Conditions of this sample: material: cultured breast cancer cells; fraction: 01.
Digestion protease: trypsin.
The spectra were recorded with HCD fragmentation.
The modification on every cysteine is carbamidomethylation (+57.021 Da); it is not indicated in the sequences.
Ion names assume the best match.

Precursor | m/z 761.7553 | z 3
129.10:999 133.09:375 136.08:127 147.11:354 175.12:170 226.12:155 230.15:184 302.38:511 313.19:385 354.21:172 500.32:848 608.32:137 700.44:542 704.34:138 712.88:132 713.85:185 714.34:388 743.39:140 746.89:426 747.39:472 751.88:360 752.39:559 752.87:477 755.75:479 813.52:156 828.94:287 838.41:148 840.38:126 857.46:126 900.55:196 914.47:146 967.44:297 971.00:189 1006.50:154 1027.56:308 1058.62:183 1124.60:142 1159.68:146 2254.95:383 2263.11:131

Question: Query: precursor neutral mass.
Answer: 2282.244 Da; that is (m/z − 1.00728) times 3.

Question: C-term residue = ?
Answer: That is lysine (K).

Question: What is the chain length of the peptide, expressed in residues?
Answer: Length: 22 residues.

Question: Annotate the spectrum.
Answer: 147.11 y1+, 500.32 y4+, 700.44 y6+, 813.52 y7+, 900.55 y8+, 1058.62 y10+, 1159.68 y11+, 828.94 y16++, 857.46 y17++, 914.47 y18++, 971.00 y19++, 1027.56 y20++, 230.15 b2+, 1124.60 b11+, 129.10 y1-H2O+, 743.39 y14-NH3++, 354.21 b7-NH3++, 755.75 prec-H2O+++

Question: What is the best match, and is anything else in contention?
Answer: TKLLNGPGDVETGTSITVPQKK
Confidence: 99%

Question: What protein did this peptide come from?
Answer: Putative divalent cation/proton antiporter TMEM165 (TMEM165, Q9HC07), residues 207 to 228.